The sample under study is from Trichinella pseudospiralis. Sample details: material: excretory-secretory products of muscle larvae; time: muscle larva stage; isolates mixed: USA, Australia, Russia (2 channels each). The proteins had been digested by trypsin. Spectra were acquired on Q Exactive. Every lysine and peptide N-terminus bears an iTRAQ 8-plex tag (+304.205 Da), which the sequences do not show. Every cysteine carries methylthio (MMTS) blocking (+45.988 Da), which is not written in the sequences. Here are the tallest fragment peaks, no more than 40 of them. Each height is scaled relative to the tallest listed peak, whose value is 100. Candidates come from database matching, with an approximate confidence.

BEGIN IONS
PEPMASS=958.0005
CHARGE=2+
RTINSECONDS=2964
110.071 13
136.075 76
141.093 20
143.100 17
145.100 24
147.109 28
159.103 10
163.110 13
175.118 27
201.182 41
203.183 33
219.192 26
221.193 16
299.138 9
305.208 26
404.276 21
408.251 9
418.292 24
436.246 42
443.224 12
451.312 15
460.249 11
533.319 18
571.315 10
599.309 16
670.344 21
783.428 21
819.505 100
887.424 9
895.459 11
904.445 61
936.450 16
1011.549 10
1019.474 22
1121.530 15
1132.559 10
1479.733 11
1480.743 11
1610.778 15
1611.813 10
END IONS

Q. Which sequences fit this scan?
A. MYALLN[Deamidated]QQTSPSTR (0.99)

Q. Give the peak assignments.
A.
imm. Y: 136.075
y8: 904.445
b1: 436.246
y1: 175.118
cleaved tag: 305.208
y9: 1019.474
b3: 670.344
b4: 783.428
b2: 599.309
y4-NH3: 443.224
y13 13C: 1480.743
y4: 460.249
y13: 1479.733
y10: 1132.559
a2: 571.315
b6: 1011.549
a1: 408.251
y8-NH3: 887.424

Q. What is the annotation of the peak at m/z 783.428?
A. Ion: b4. m/z: 783.428. Corresponds to the first 4 residues (MYAL), charge 1+.

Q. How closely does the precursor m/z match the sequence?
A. Taking 957.9985 as the calculated m/z, the error equals +2.1 ppm.

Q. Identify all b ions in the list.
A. b1, b2, b3, b4 and b6.